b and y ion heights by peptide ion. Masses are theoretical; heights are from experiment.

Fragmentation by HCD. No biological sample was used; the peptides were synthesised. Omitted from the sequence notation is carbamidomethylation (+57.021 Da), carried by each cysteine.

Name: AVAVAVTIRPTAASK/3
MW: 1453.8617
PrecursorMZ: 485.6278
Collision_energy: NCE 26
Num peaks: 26
147.113 2 y1+
171.113 34 b2+
234.145 3 y2+
242.150 15 b3+
305.182 1 y3+
341.218 3 b4+
365.714 1 y7++
376.219 1 y4+
412.255 1 b5+
422.256 1 y8++
472.780 4 y9++
477.267 1 y5+
511.324 1 b6+
522.314 9 y10++
540.332 1 b11++
557.833 34 y11++
574.320 1 y6+
607.367 25 y12++
611.369 1 b13++
642.885 100 y13++
692.420 1 y14++
730.421 1 y7+
843.505 1 y8+
944.552 2 y9+
1043.621 1 y10+
1114.658 1 y11+

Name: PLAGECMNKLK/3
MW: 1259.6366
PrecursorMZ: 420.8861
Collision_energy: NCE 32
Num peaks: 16
147.113 100 y1+
211.144 70 b2+
260.197 37 y2+
282.181 27 b3+
339.203 34 b4+
388.292 25 y3+
397.207 17 y6++
468.245 31 b5+
490.239 11 y8++
502.335 38 y4+
525.757 11 y9++
582.299 4 y10++
628.276 9 b6+
633.375 34 y5+
793.406 21 y6+
979.470 10 y8+

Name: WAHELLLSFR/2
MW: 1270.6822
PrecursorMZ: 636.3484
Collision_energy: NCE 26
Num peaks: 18
175.119 2 y1+
258.124 2 b2+
322.187 1 y2+
395.183 11 b3+
409.219 5 y3+
507.790 100 y8++
522.303 7 y4+
524.225 6 b4+
543.309 13 y9++
635.388 8 y5+
637.309 5 b5+
748.472 13 y6+
750.393 5 b6+
863.477 3 b7+
877.514 18 y7+
950.509 1 b8+
1014.573 9 y8+
1085.610 2 y9+

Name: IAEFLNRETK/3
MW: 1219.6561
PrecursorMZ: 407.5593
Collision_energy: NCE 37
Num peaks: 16
147.113 42 y1+
185.128 30 b2+
248.160 43 y2+
314.171 4 b3+
324.177 3 y5++
377.203 5 y3+
380.719 14 y6++
454.253 24 y7++
461.239 1 b4+
518.775 5 y8++
533.304 17 y4+
554.293 5 y9++
647.347 90 y5+
760.431 100 y6+
907.500 71 y7+
1036.542 6 y8+

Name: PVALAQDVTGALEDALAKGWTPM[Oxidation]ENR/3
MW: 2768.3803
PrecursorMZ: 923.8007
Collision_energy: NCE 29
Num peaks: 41
175.119 5 y1+
197.128 54 b2+
268.166 100 b3+
289.162 9 y2+
381.250 54 b4+
418.204 1 y3+
452.287 36 b5+
567.772 9 y9++
580.345 15 b6+
603.290 6 y10++
659.832 2 y11++
662.293 20 y5+
695.372 22 b7+
752.864 4 y13++
763.340 14 y6+
794.441 12 b8+
817.386 3 y14++
873.928 5 y15++
895.488 7 b9+
909.446 7 y16++
910.991 2 b19++
937.957 21 y17++
949.420 8 y7+
988.481 33 y18++
1006.441 35 y8+
1023.547 7 b11+
1038.015 18 y19++
1095.528 29 y20++
1134.536 12 y9+
1159.558 31 y21++
1195.076 43 y22++
1205.573 10 y10+
1251.618 15 y23++
1287.137 27 y24++
1318.657 3 y11+
1336.671 2 y25++
1380.701 2 b14+
1389.694 3 y12+
1451.738 3 b15+
1504.721 2 y13+
1633.764 2 y14+

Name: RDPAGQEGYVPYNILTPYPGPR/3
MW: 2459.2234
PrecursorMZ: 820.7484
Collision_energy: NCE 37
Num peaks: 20
175.119 97 y1+
329.193 12 y3+
406.188 16 b8++
426.246 47 y4+
440.225 17 b4+
497.247 10 b5+
589.309 26 y5+
625.305 24 b6+
686.362 100 y6+
787.410 70 y7+
811.369 63 b8+
900.494 78 y8+
974.433 50 b9+
1013.578 30 y9+
1046.529 51 y19++
1073.501 95 b10+
1127.621 21 y10+
1290.684 34 y11+
1387.737 36 y12+
1447.660 13 b13+

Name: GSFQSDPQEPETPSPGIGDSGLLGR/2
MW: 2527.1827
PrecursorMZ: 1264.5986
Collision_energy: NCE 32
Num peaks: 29
175.119 2 y1+
232.140 10 y2+
292.129 3 b3+
345.224 5 y3+
420.188 4 b4+
507.220 1 b5+
515.330 3 y5+
602.362 33 y6+
613.330 1 y13++
622.247 7 b6+
717.389 4 y7+
719.299 1 b7+
774.410 19 y8+
776.902 5 y16++
847.358 7 b8+
887.495 3 y9+
944.516 4 y10+
953.979 16 y19++
976.401 28 b9+
1041.569 41 y11+
1128.601 7 y12+
1225.654 70 y13+
1303.544 4 b12+
1326.701 20 y14+
1455.744 3 y15+
1552.797 100 y16+
1681.839 7 y17+
1809.898 1 y18+
1906.950 13 y19+

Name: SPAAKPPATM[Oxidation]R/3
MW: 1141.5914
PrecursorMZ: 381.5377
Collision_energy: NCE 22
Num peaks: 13
175.119 4 y1+
185.092 27 b2+
256.129 5 b3+
327.166 3 b4+
344.676 35 y6++
408.723 9 y7++
423.202 6 y3+
444.242 23 y8++
479.761 100 y9++
494.239 6 y4+
528.287 24 y10++
591.292 9 y5+
688.345 36 y6+